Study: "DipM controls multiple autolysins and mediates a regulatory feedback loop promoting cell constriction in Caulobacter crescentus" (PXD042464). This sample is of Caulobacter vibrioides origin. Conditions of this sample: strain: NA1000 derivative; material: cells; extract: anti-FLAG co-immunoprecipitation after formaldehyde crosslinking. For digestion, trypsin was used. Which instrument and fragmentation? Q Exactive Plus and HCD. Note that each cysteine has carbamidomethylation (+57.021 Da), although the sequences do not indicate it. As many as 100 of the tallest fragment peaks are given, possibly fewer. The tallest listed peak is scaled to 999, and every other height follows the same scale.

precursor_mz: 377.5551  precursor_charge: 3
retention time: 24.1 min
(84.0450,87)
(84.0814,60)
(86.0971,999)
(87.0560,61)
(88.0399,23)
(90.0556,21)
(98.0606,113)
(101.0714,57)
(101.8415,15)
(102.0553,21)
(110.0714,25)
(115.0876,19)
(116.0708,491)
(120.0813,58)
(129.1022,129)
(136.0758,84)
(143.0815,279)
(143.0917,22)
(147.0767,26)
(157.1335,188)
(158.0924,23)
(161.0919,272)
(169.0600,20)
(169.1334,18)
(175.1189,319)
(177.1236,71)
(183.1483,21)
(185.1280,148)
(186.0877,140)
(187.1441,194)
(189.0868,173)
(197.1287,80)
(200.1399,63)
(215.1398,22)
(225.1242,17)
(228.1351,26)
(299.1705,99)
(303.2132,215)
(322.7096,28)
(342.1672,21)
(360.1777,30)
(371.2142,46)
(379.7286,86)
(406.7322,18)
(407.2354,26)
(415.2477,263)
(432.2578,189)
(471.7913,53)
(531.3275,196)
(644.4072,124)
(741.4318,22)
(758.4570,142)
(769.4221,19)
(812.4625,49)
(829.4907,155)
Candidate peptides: {"STIANLVEKR": "99%"}
Formula: C48H87N15O16
Theoretical neutral mass: 1129.6455 Da
Precursor mass error: -1.8 ppm
Share of listed intensity explained: 74%
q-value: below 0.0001
Species: Caulobacter vibrioides
Measured neutral mass: 1129.643 Da
Order not fixed by the main ion series: S1-T2
Fragment assignments:
m/z 84.0450: Imm-E-H2O
m/z 84.0814: Imm-K-NH3
m/z 86.0971: Imm-L/I
m/z 87.0560: Imm-N
m/z 102.0553: Imm-E
m/z 157.1335: internal IA-CO
m/z 158.0924: y1-NH3
m/z 161.0919: a2
m/z 175.1189: y1
m/z 185.1280: internal IA
m/z 186.0877: internal AN
m/z 187.1441: internal TI-CO
m/z 189.0868: b2
m/z 197.1287: internal TI-H2O
m/z 200.1399: internal NL-CO
m/z 215.1398: internal TI
m/z 228.1351: internal NL
m/z 299.1705: internal IAN
m/z 303.2132: y2
m/z 322.7096: y5^2
m/z 371.2142: y6-NH3^2
m/z 379.7286: y6^2
m/z 406.7322: y7-NH3^2
m/z 415.2477: y7^2
m/z 432.2578: y3
m/z 471.7913: y8^2
m/z 531.3275: y4
m/z 644.4072: y5
m/z 741.4318: y6-NH3
m/z 758.4570: y6
m/z 812.4625: y7-NH3
m/z 829.4907: y7